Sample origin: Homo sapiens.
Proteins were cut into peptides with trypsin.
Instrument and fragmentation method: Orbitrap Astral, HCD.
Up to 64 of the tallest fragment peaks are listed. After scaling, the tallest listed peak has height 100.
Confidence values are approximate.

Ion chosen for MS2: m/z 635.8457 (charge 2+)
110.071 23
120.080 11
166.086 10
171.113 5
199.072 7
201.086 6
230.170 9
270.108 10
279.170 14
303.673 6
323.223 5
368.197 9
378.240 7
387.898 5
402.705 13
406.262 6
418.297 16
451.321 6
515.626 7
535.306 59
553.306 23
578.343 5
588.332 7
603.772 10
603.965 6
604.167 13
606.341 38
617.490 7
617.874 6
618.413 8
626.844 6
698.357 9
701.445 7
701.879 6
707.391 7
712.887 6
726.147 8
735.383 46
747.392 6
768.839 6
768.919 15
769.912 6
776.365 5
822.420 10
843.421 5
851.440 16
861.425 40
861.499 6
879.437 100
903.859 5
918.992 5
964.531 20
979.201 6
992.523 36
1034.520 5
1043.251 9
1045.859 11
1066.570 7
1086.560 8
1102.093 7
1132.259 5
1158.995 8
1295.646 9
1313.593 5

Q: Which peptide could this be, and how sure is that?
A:
1) [TMTpro]-TEAESGLLF	99%

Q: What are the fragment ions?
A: F immonium = 120.080, y_1 = 166.086, internal GL = 171.113, internal EA = 201.086, y_2 = 279.170, b_1 = 406.262, b_2 = 535.306, a_3 = 578.343, b_3-H2O = 588.332, b_3 = 606.341, p-H2O²⁺ = 626.844, a_4 = 707.391, b_4 = 735.383, b_5 = 822.420, a_6 = 851.440, b_6-H2O = 861.425, b_6 = 879.437, a_7 = 964.531, b_7 = 992.523

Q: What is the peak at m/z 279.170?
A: m/z 279.170 corresponds to y_2, i.e. the last 2 residues (LF), charge 1+.

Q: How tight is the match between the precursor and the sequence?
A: A theoretical m/z of 635.8461 puts the error at -0.7 ppm.

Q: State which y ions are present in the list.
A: y1 and y2.

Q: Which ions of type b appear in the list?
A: b1, b2, b3, b4, b5, b6 and b7.